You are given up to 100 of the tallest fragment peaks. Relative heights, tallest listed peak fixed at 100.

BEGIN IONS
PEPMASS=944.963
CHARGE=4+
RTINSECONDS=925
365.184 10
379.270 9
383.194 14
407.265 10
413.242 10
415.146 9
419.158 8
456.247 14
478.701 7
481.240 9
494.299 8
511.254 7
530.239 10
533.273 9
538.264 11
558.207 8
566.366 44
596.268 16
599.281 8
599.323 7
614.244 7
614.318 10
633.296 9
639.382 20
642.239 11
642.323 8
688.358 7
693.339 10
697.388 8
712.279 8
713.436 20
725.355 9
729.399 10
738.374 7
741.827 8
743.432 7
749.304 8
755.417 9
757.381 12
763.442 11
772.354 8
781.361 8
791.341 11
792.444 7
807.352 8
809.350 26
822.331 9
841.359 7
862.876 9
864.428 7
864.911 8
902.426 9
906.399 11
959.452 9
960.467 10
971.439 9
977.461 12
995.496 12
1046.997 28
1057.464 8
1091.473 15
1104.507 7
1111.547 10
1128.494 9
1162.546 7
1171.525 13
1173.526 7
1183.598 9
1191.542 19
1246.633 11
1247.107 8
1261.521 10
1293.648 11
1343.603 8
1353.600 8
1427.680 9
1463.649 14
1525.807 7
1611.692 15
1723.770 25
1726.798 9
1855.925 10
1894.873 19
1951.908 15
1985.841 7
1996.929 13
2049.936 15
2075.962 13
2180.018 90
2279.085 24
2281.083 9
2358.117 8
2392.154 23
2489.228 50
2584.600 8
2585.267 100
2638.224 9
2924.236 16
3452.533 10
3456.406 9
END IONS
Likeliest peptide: SKN[+0.9840]AEMFPSPTPPLVSPTAVIEEENDDSVREFSR (80%); other (20%)
Assignments:
538.264: y4
995.496: y8
1353.600: y11
741.827: y12²⁺
1611.692: y13
862.876: y14²⁺
1894.873: y16
1046.997: y18²⁺
2180.018: y19
2279.085: y20
2392.154: y21
2489.228: y22
1293.648: y23²⁺
809.350: b7
906.399: b8
1191.542: b11
596.268: b11²⁺
2075.962: y18-NH3
1427.680: y26-NH3²⁺
791.341: b7-H2O
1173.526: b11-H2O
781.361: a7
383.194: internal PSPT
407.265: internal PPLV
413.242: internal AVIE
494.299: internal PPLVS

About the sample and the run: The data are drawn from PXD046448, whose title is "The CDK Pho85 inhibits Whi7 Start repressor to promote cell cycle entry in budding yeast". Sample origin: Saccharomyces cerevisiae. Sample details: genotype: wild type. The protein sample was treated with trypsin for digestion.